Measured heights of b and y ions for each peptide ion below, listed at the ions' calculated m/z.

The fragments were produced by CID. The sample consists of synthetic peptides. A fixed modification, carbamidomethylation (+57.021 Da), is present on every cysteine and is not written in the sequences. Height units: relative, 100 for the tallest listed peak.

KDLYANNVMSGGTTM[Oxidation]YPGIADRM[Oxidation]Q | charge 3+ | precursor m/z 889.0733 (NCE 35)
283.124 1 y4^2, 294.112 1 y2, 296.160 1 b5^2, 353.182 1 b6^2, 357.213 2 b3,
375.184 1 y6^2, 410.203 1 b7^2, 450.213 6 y3, 452.221 21 y8^2, 520.277 4 b4,
525.258 2 b9^2, 533.753 15 y9^2, 565.240 18 y4, 568.774 1 b10^2, 591.314 6 b5,
597.285 2 b11^2, 625.795 2 b12^2, 636.277 36 y5, 657.794 5 y11^2, 676.319 6 b13^2,
705.357 4 b6, 708.318 5 y12^2, 726.843 6 b14^2, 736.829 7 y13^2, 749.361 6 y6,
765.340 7 y14^2, 800.361 29 b15^2, 806.383 21 y7, 808.856 17 y15^2, 819.400 5 b7,
874.376 20 y16^2, 881.892 1 b16^2, 903.435 100 y8, 918.468 10 b8, 923.910 6 y17^2,
930.419 5 b17^2, 958.930 3 b18^2, 1015.471 31 b19^2, 1037.953 7 y19^2, 1049.508 15 b9,
1050.990 17 b20^2, 1066.499 36 y9, 1073.472 7 y20^2, 1108.504 5 b21^2, 1136.541 6 b10,
1155.003 4 y21^2, 1186.554 16 b22^2, 1193.562 6 b11, 1211.545 6 y22^2, 1213.534 8 y10,
1250.583 7 b12, 1260.072 31 b23^2, 1269.059 4 y23^2, 1314.582 5 y11, 1351.631 5 b13,
1415.629 1 y12, 1452.679 3 b14, 1472.651 1 y13, 1599.714 2 b15, 1616.704 1 y15,
1747.745 1 y16, 1762.777 6 b16

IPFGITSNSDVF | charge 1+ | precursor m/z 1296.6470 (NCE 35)
380.182 1 y3, 415.234 10 b4, 467.214 1 y4, 528.318 12 b5, 581.257 3 y5,
629.366 13 b6, 668.289 1 y6, 716.398 5 b7, 769.336 9 y7, 830.441 18 b8,
882.420 5 y8, 917.473 9 b9, 939.442 5 y9, 1032.500 100 b10, 1086.510 16 y10,
1131.568 96 b11, 1183.563 28 y11

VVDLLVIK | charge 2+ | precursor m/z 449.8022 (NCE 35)
147.113 1 y1, 199.144 30 b2, 260.197 2 y2, 314.171 4 b3, 350.734 1 y6^2,
359.265 3 y3, 400.268 1 y7^2, 427.255 2 b4, 472.349 4 y4, 540.339 2 b5,
585.433 5 y5, 639.408 3 b6, 700.460 100 y6, 752.492 3 b7, 799.529 7 y7

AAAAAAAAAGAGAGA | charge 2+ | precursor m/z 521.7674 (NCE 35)
214.119 3 b3, 218.114 12 y3, 275.135 5 y4, 285.156 7 b4, 346.172 11 y5,
356.193 18 b5, 403.194 9 y6, 427.230 100 b6, 474.231 51 y7, 498.267 83 b7,
545.268 41 y8, 569.304 41 b8, 616.305 35 y9, 640.341 10 b9, 687.342 24 y10,
697.363 32 b10, 758.379 8 y11, 768.400 27 b11, 825.421 37 b12, 829.416 6 y12,
896.458 4 b13, 900.453 44 y13, 953.480 8 b14, 971.490 2 y14

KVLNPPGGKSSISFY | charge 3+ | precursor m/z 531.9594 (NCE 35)
171.131 1 b3^2, 182.081 19 y1, 228.152 1 b4^2, 228.171 1 b2, 276.679 1 b5^2,
325.205 1 b6^2, 329.150 11 y2, 341.255 3 b3, 353.716 1 b7^2, 382.227 1 b8^2,
416.182 5 y3, 416.216 5 y7^2, 444.727 1 y8^2, 446.274 1 b9^2, 455.298 8 b4,
473.237 1 y9^2, 552.350 2 b5, 570.290 4 y11^2, 589.848 10 b12^2, 616.298 1 y5,
627.312 1 y12^2, 633.364 33 b13^2, 649.403 1 b6, 683.854 1 y13^2, 703.330 1 y6,
706.898 100 b14^2, 763.446 1 b8, 831.425 1 y7, 888.446 1 y8, 891.541 1 b9,
945.468 1 y9, 978.573 1 b10, 1042.520 1 y10, 1065.605 1 b11, 1139.573 1 y11,
1265.721 1 b13

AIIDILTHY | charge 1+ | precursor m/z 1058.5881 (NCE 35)
298.213 1 b3, 319.140 16 y2, 413.239 26 b4, 420.188 31 y3, 526.324 35 b5,
533.272 27 y4, 639.408 17 b6, 646.356 36 y5, 740.455 30 b7, 761.383 17 y6,
874.467 13 y7, 877.514 100 b8, 987.551 1 y8

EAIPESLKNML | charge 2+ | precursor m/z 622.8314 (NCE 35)
201.087 12 b2, 263.142 3 y2, 309.686 1 y5^2, 314.171 19 b3, 353.202 1 y6^2,
377.185 8 y3, 411.224 1 b4, 466.250 52 y8^2, 505.280 13 y4, 522.792 18 y9^2,
540.266 9 b5, 557.284 93 b10^2, 558.310 5 y10^2, 618.364 1 y5, 705.396 6 y6,
740.383 5 b7, 834.439 2 y7, 868.477 3 b8, 931.492 100 y8, 982.520 8 b9,
1044.576 1 y9, 1113.561 8 b10, 1115.613 1 y10

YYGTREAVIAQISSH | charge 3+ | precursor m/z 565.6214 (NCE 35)
222.116 1 y4^2, 243.109 7 y2, 286.145 5 y5^2, 321.664 10 y6^2, 327.134 13 b2,
330.141 29 y3, 378.206 28 y7^2, 384.155 1 b3, 385.677 1 b6^2, 421.196 8 b7^2,
427.740 3 y8^2, 443.225 44 y4, 463.259 2 y9^2, 470.730 29 b8^2, 485.203 1 b4,
527.272 44 b9^2, 527.780 28 y10^2, 571.283 9 y5, 605.831 1 y11^2, 626.820 32 b11^2,
641.304 3 b5, 642.321 67 y6, 656.354 3 y12^2, 683.362 50 b12^2, 684.865 100 y13^2,
726.878 22 b13^2, 755.405 38 y7, 766.397 15 y14^2, 770.347 3 b6, 770.394 3 b14^2,
841.384 8 b7, 854.473 5 y8, 925.510 1 y9, 940.452 46 b8, 1053.536 13 b9,
1054.553 7 y10, 1124.573 4 b10, 1252.632 1 b11, 1311.702 1 y12

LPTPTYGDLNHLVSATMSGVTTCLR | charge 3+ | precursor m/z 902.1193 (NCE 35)
275.144 1 y4^2, 288.203 2 y2, 312.192 7 b3, 375.202 1 y6^2, 403.713 1 y7^2,
409.245 1 b4, 447.229 1 y8^2, 448.234 12 y3, 510.292 2 b5, 512.749 1 y9^2,
549.281 31 y4, 563.273 2 y10^2, 605.299 40 b11^2, 642.308 2 y12^2, 650.329 62 y5,
673.356 3 b6, 691.842 2 y13^2, 711.375 42 b13^2, 730.377 3 b7, 748.384 2 y14^2,
749.397 35 y6, 754.891 11 b14^2, 806.419 100 y7, 845.404 16 b8, 873.935 4 y16^2,
893.451 84 y8, 958.488 3 b9, 978.480 10 b19^2, 987.990 1 y18^2, 1016.501 13 y19^2,
1024.491 60 y9, 1072.531 15 b10, 1078.538 16 b21^2, 1098.033 6 y20^2, 1125.539 76 y10,
1197.083 66 y22^2, 1209.077 4 b23^2, 1209.590 20 b11, 1265.620 32 b24^2, 1283.608 83 y12,
1296.133 1 y24^2, 1322.674 4 b12, 1382.677 46 y13, 1421.742 7 b13, 1495.761 5 y14,
1508.774 2 b14, 1579.812 1 b15, 1632.820 1 y15, 1746.863 1 y16, 1811.900 1 b17,
1859.947 1 y17, 1974.974 1 y18

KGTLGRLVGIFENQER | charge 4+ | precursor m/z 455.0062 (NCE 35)
144.089 1 b3^2, 175.119 3 y1, 186.124 1 b2, 205.131 1 b6^3, 216.614 2 y3^2,
229.142 1 b5^2, 242.826 1 b7^3, 273.635 5 y4^2, 275.848 1 b8^3, 287.171 1 b3,
294.855 1 b9^3, 304.162 10 y2, 307.193 1 b6^2, 332.550 1 b10^3, 338.156 4 y5^2,
363.735 1 b7^2, 381.573 10 b11^3, 400.255 1 b4, 411.691 9 y6^2, 413.269 4 b8^2,
424.587 18 b12^3, 432.220 9 y3, 441.780 14 b9^2, 462.602 2 b13^3, 468.233 4 y7^2,
473.256 1 y12^3, 498.322 100 b10^2, 505.288 10 b14^3, 510.951 1 y13^3, 544.634 1 y14^3,
546.263 18 y4, 546.278 18 y9^2, 548.302 4 b15^3, 563.641 1 y15^3, 571.856 28 b11^2,
613.378 1 b6, 636.377 15 b12^2, 675.306 5 y5, 680.870 1 y11^2, 693.399 3 b13^2,
709.381 1 y12^2, 726.462 1 b7, 765.923 1 y13^2, 821.949 1 b15^2, 822.374 1 y6,
825.531 1 b8, 995.636 1 b10

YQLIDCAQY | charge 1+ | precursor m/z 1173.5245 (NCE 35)
381.177 1 y3, 405.213 8 b3, 518.297 8 b4, 541.208 10 y4, 633.324 13 b5,
656.234 19 y5, 769.319 15 y6, 793.355 20 b6, 864.392 63 b7, 882.403 37 y7,
992.451 100 b8, 1010.461 4 y8

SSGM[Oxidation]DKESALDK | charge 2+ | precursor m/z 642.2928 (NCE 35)
232.093 1 b3, 262.140 16 y2, 311.629 1 b6^2, 375.224 8 y3, 376.150 2 b7^2,
379.128 4 b4, 419.666 3 b8^2, 446.261 9 y4, 453.232 3 y8^2, 455.185 3 b9^2,
494.155 11 b5, 526.750 14 y9^2, 533.293 100 y5, 555.261 71 y10^2, 569.240 8 b11^2,
598.777 19 y11^2, 622.250 6 b6, 662.336 16 y6, 751.293 11 b7, 790.430 23 y7,
838.325 5 b8, 905.457 15 y8, 909.362 13 b9, 1022.446 26 b10, 1052.493 4 y9,
1109.514 7 y10, 1137.473 41 b11, 1196.546 1 y11

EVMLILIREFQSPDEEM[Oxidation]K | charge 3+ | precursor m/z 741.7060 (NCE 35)
212.099 1 y3^2, 229.118 2 b2, 294.148 3 y2, 334.134 1 y5^2, 360.159 5 b3,
382.660 8 y6^2, 423.191 1 y3, 426.176 14 y7^2, 473.243 7 b4, 484.802 3 b8^2,
490.205 4 y8^2, 549.323 4 b9^2, 552.233 2 y4, 563.740 6 y9^2, 586.327 12 b5,
622.857 6 b10^2, 628.261 6 y10^2, 667.260 6 y5, 686.886 23 b11^2, 699.411 15 b6,
706.312 32 y11^2, 730.403 39 b12^2, 762.854 49 y12^2, 764.313 35 y6, 812.495 7 b7,
819.396 100 y13^2, 836.442 1 b14^2, 851.345 44 y7, 875.938 61 y14^2, 932.480 16 y15^2,
965.485 2 b16^2, 968.596 3 b8, 979.404 15 y8, 998.000 33 y16^2, 1039.003 2 b17^2,
1097.639 9 b9, 1126.472 2 y9, 1244.707 2 b10, 1255.515 2 y10, 1372.766 1 b11,
1459.798 2 b12